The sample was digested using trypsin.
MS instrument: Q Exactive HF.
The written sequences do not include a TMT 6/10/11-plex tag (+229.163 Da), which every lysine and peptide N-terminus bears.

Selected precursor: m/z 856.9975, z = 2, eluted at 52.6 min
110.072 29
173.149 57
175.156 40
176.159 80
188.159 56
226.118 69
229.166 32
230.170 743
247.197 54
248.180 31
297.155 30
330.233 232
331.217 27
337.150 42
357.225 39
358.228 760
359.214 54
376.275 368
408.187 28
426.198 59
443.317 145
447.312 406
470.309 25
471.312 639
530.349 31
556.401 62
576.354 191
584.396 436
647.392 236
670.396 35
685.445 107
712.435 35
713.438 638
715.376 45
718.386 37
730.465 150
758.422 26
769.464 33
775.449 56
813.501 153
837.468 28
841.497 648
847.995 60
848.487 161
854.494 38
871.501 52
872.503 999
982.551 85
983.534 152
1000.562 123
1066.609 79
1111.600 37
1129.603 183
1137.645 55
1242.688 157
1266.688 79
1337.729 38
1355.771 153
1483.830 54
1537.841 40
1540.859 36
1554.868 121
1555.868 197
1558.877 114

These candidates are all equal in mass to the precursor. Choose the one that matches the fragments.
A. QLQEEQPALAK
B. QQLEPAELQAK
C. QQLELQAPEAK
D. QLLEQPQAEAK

D fits best.

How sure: 0.99
Fragment annotation:
- y6, 872.50
- b1, 358.23
- intact tag, 230.17
- b5, 841.50
- b2, 471.31
- b4, 713.44
- b3, 584.40
- y2, 447.31
- y1, 376.28
- y4, 647.39
- a1, 330.23
- y3, 576.35
- y8, 1129.60
- precursor-NH3^2+, 848.49
- y9, 1242.69
- y10, 1355.77
- a5, 813.50
- y7-NH3, 983.53
- a2, 443.32
- y7, 1000.56
- a4, 685.45
- y7-H2O, 982.55
- b7, 1066.61
- b9, 1266.69
- internal-QP, 226.12
- a3, 556.40
- precursor-H2O^2+, 848.00
- internal-PQAE, 426.20
- y5, 775.45
- b8, 1137.65
- y6-H2O, 854.49
- b10, 1337.73
- y8-H2O, 1111.60
- internal-PQA, 297.16
- y5-NH3, 758.42